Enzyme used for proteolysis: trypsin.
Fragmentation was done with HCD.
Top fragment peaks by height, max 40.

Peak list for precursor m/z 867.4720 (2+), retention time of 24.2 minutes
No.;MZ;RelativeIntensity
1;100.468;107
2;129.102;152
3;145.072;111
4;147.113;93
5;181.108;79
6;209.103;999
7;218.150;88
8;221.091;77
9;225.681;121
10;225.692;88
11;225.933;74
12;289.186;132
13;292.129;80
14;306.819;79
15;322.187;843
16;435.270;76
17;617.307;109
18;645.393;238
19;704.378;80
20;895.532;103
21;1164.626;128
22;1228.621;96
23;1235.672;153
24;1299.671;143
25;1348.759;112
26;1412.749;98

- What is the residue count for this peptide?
  Peptide length = 17 residues.

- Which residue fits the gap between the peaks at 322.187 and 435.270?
  A gap of 113.083 fits leucine or isoleucine (L/I), residue mass 113.084.

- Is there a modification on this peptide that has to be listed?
  The answer is yes: oxidation on M7.

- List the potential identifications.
  * AHLLADM[Oxidation]AHISGLVAAK (prob. 0.99)

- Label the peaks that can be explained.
  147.113 is y1; 218.150 is y2; 289.186 is y3; 645.393 is y7; 895.532 is y9; 1228.621 is y12; 1299.671 is y13; 1412.749 is y14; 209.103 is b2; 322.187 is b3; 435.270 is b4; 617.307 is b12++; 129.102 is y1-H2O; 1235.672 is y13-CH4SO; 1348.759 is y14-CH4SO; 181.108 is a2